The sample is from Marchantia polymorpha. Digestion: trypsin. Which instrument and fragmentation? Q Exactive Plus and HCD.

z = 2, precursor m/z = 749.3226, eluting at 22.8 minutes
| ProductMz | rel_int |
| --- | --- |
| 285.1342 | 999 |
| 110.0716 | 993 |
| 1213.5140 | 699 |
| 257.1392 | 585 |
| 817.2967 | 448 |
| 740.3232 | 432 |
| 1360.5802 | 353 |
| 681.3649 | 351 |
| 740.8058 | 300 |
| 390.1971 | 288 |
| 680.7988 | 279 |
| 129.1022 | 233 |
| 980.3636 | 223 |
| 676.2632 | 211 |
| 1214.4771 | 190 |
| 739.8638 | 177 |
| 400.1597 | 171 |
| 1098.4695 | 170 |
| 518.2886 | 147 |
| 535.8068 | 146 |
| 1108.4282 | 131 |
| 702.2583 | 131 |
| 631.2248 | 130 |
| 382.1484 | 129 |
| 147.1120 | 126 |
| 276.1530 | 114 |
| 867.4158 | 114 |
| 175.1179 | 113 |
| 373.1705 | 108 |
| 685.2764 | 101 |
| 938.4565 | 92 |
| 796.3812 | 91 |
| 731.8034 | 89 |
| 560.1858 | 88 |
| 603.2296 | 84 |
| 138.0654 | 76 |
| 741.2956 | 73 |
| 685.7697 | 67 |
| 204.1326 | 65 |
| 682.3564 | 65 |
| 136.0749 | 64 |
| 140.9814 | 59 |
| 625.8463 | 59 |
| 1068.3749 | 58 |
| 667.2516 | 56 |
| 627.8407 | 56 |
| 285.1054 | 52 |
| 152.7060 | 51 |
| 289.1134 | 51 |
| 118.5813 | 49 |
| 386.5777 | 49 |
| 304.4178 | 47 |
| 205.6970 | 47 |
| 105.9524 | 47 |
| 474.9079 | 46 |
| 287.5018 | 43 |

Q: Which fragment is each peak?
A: 147.11 = y1, 276.15 = y2, 390.20 = y3, 518.29 = y4, 681.36 = y5, 796.38 = y6, 867.42 = y7, 938.46 = y8, 1098.47 = y9, 1213.51 = y10, 1360.58 = y11, 680.80 = y11^2+, 285.13 = b2, 400.16 = b3, 560.19 = b4, 631.22 = b5, 702.26 = b6, 817.30 = b7, 980.36 = b8, 676.26 = b11^2+, 129.10 = y1-18, 373.17 = y3-17, 382.15 = b3-18, 603.23 = b10-17^2+, 257.14 = a2, 740.32 = precursor-18^2+, 740.81 = precursor-17^2+, 110.07 = immonium H, 136.07 = immonium Y

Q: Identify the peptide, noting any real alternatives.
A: HFDC(cam)AADYKNEK, near certain, 99%

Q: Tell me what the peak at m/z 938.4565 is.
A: The ion y8 accounts for m/z 938.4565: the last 8 residues (AADYKNEK), charge 1+.

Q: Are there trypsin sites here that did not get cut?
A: 1, C-terminal to K9.

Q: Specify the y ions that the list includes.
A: y1, y2, y3, y4, y5, y6, y7, y8, y9, y10 and y11.